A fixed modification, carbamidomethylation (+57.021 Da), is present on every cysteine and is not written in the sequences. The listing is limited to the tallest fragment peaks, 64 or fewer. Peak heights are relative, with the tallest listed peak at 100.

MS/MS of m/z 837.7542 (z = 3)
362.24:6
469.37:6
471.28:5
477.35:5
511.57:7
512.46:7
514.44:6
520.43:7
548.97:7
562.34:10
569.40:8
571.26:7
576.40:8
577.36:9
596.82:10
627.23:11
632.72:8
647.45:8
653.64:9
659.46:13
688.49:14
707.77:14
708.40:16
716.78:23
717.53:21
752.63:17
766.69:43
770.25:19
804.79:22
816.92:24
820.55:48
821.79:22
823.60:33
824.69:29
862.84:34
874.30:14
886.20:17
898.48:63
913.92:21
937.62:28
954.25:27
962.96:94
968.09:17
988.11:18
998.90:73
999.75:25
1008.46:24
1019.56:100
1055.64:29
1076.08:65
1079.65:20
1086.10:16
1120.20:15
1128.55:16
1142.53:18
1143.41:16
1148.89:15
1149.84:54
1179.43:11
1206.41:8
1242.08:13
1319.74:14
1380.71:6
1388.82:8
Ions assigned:
469.37,y8(2+)
520.43,b5
577.36,b6
596.82,y11(2+)
627.23,y5
653.64,y12(2+)
716.78,b13(2+)
752.63,b14(2+)
823.60,y7
937.62,y8
968.09,y17(2+)
1008.46,y9
1079.65,y10
1206.41,b11
1319.74,b12
Leading candidate: SVMDSGFDGYFLIAANPVDILTR[Label:13C(6)15N(4)], probability 90%
Modified residues: a heavy SILAC label on R23 | Elemental formula: C107[13C]6H173N23[15N]4O35S | Monoisotopic mass: 2510.2391 Da | Share of listed intensity explained: 17% | Bond coverage: 9 of 22 | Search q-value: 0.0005 | From protein: L-lactate dehydrogenase 2 (ldh2, A6QK89) | Protein's organism: Staphylococcus aureus | Precursor neutral mass: 2510.241 Da | Residues whose order the peaks leave open: S1-S5, F7-F11, P17-V18, D19-R23

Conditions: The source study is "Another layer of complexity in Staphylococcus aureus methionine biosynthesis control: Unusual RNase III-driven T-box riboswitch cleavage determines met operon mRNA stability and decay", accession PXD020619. The sample material stems from Staphylococcus aureus subsp. aureus str. Newman. Sample conditions: strain: Newman; material: cells; medium: chemically defined medium without methionine; treatment: methionine addition after methionine deprivation; dose: 10 mM methionine. Protease for the digest: trypsin. The fragment scans are low resolution (about ±0.5 m/z).